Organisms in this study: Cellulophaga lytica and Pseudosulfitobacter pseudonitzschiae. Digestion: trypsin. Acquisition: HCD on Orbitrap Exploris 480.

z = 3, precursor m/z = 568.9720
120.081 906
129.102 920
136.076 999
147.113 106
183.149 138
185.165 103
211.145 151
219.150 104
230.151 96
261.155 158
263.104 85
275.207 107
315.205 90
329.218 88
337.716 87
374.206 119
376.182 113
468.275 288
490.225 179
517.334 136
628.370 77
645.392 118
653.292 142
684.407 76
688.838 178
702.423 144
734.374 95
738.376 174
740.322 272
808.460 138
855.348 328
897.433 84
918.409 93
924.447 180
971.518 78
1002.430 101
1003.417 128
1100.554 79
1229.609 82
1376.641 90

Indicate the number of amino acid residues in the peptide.
Number of residues: 13.

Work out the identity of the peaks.
136.08 = imm. Y, 129.10 = y(1)-H2O, 120.08 = imm. F, 688.84 = y(10)(2+), 738.38 = y(11)(2+), 808.46 = y(6), 517.33 = y(4), 645.39 = y(5), 275.21 = y(2), 147.11 = y(1), 230.15 = b(2), 734.37 = b(6), 329.22 = b(3), 897.43 = b(7), 1229.61 = y(9), 1100.55 = y(8), 971.52 = y(7), 628.37 = y(5)-NH3

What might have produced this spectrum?
TKVFEEYYQLEKK
Certainty: 90%
Probable co-eluting peptide: LSKPIYFDSYNDNK [z=3] - 261.16 = y(2), 376.18 = y(3), 490.23 = y(4), 653.29 = y(5), 702.42 = b(6), 740.32 = y(6), 855.35 = y(7)